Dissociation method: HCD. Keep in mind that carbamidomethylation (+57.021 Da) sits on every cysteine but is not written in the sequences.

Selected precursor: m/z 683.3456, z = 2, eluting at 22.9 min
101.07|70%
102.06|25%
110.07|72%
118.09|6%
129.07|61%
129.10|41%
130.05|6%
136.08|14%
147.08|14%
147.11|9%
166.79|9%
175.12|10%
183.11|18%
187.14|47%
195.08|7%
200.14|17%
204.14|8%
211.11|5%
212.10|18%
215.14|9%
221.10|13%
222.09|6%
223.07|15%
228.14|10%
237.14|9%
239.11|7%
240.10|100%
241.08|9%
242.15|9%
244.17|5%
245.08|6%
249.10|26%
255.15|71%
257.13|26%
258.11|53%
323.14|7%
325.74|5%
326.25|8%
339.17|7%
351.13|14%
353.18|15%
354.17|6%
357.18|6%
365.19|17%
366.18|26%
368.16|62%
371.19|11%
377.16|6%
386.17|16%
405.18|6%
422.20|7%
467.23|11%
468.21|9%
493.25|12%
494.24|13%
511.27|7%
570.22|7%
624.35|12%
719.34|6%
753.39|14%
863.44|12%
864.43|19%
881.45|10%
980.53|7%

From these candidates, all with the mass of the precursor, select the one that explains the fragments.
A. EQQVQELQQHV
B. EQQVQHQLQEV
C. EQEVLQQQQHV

Option A. Counting the matched b and y ions gives 9 for A, 6 for B and 4 for C.

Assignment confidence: almost certain, 99%
Labelled peaks:
101.07  imm. Q
102.06  a1
110.07  imm. H
118.09  y1
200.14  int. QV-CO
228.14  int. QV
237.14  y2-H2O
240.10  b2-H2O
241.08  b2-NH3
242.15  int. LQ
255.15  y2
257.13  int. QQ
258.11  b2
339.17  int. VQE-H2O
353.18  int. QEL-H2O
357.18  int. VQE
365.19  y3-H2O
366.18  y3-NH3
368.16  b3-H2O
371.19  int. QEL
386.17  b3
467.23  b4-H2O
468.21  b4-NH3
493.25  y4-H2O
494.24  y4-NH3
511.27  y4
624.35  y5
753.39  y6
863.44  y7-H2O
864.43  y7-NH3
881.45  y7
980.53  y8